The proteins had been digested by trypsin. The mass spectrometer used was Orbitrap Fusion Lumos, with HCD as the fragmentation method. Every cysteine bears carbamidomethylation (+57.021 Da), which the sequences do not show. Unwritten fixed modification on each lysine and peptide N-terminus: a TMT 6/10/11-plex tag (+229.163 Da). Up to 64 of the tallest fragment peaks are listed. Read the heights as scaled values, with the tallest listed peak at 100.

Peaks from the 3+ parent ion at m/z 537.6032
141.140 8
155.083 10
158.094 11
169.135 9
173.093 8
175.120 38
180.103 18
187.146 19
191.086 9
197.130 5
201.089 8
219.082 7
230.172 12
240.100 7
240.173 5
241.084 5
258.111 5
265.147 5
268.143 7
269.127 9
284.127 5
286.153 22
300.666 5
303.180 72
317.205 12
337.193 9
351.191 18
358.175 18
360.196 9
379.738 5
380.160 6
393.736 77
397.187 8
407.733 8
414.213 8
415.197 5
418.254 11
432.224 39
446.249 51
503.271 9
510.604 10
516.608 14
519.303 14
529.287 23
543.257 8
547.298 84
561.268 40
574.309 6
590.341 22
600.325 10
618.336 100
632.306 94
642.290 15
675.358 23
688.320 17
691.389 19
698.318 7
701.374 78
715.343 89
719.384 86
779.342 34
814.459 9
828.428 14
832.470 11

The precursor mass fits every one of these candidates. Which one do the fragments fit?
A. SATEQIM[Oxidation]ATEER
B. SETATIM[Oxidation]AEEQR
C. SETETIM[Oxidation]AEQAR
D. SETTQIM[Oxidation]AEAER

It's B: SETATIM[Oxidation]AEEQR. Matched b and y ion counts: 3 for A, 12 for B, 4 for C and 4 for D.

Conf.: near certain
Annotated peaks: 155.083 internal-TA-H2O, 158.094 y1-NH3+, 173.093 internal-TA, 175.120 y1+, 191.086 internal-M[Oxidation]A-CO, 201.089 internal-AE, 219.082 internal-M[Oxidation]A, 230.172 intact tag, 240.100 internal-EQ-H2O, 258.111 internal-EQ, 286.153 y2-NH3+, 303.180 y2+, 317.205 b1+, 414.213 y3-H2O+, 415.197 y3-NH3+, 418.254 a2+, 432.224 y3+, 446.249 b2+, 519.303 a3+, 529.287 b3-H2O+, 543.257 y4-H2O+, 547.298 b3+, 561.268 y4+, 590.341 a4+, 600.325 b4-H2O+, 618.336 b4+, 632.306 y5+, 691.389 a5+, 701.374 b5-H2O+, 715.343 y6-CH4SO+, 719.384 b5+, 779.342 y6+, 814.459 b6-H2O+, 828.428 y7-CH4SO+, 832.470 b6+